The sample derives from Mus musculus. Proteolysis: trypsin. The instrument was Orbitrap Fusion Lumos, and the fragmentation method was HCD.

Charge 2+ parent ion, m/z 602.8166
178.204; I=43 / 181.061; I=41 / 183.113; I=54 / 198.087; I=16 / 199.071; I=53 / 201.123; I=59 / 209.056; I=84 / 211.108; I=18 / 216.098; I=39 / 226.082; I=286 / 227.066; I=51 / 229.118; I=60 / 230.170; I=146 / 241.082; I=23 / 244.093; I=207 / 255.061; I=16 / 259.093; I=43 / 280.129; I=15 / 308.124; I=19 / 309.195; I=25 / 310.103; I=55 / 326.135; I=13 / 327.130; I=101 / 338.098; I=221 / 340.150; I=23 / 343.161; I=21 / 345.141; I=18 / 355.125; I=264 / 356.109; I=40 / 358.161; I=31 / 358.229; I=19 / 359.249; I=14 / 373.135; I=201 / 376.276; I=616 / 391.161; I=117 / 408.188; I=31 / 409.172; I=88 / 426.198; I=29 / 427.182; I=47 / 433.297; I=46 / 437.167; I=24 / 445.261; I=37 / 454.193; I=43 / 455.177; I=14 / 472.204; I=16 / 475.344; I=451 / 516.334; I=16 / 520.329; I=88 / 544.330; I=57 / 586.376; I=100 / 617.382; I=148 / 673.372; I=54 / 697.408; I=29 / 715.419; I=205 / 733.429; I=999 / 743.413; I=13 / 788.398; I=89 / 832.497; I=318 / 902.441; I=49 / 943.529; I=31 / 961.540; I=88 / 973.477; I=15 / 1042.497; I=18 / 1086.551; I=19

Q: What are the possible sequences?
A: ENEVEEVK[TMT6plex] (99%)

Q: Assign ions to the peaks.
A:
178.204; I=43 none / 181.061; I=41 none / 183.113; I=54 none / 198.087; I=16 none / 199.071; I=53 none / 201.123; I=59 int(EV-CO) / 209.056; I=84 none / 211.108; I=18 int(EV-H2O) / 216.098; I=39 a2 / 226.082; I=286 b2-H2O / 227.066; I=51 b2-NH3 / 229.118; I=60 int(EV) / 230.170; I=146 cleaved tag / 241.082; I=23 int(EE-H2O) / 244.093; I=207 b2 / 255.061; I=16 none / 259.093; I=43 int(EE) / 280.129; I=15 none / 308.124; I=19 none / 309.195; I=25 none / 310.103; I=55 none / 326.135; I=13 none / 327.130; I=101 none / 338.098; I=221 none / 340.150; I=23 int(EVE-H2O) / 343.161; I=21 int(NEV) / 345.141; I=18 a3 / 355.125; I=264 b3-H2O / 356.109; I=40 b3-NH3 / 358.161; I=31 int(EVE) / 358.229; I=19 none / 359.249; I=14 y1-NH3 / 373.135; I=201 b3 / 376.276; I=616 y1 / 391.161; I=117 none / 408.188; I=31 none / 409.172; I=88 none / 426.198; I=29 none / 427.182; I=47 none / 433.297; I=46 none / 437.167; I=24 none / 445.261; I=37 none / 454.193; I=43 b4-H2O / 455.177; I=14 b4-NH3 / 472.204; I=16 b4 / 475.344; I=451 y2 / 516.334; I=16 none / 520.329; I=88 none / 544.330; I=57 none / 586.376; I=100 y3-H2O / 617.382; I=148 none / 673.372; I=54 none / 697.408; I=29 none / 715.419; I=205 y4-H2O / 733.429; I=999 y4 / 743.413; I=13 none / 788.398; I=89 none / 832.497; I=318 y5 / 902.441; I=49 none / 943.529; I=31 y6-H2O / 961.540; I=88 y6 / 973.477; I=15 none / 1042.497; I=18 none / 1086.551; I=19 none

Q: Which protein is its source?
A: SERPINE1 mRNA-binding protein 1 (Serbp1, Q9CY58), residues 273 to 280.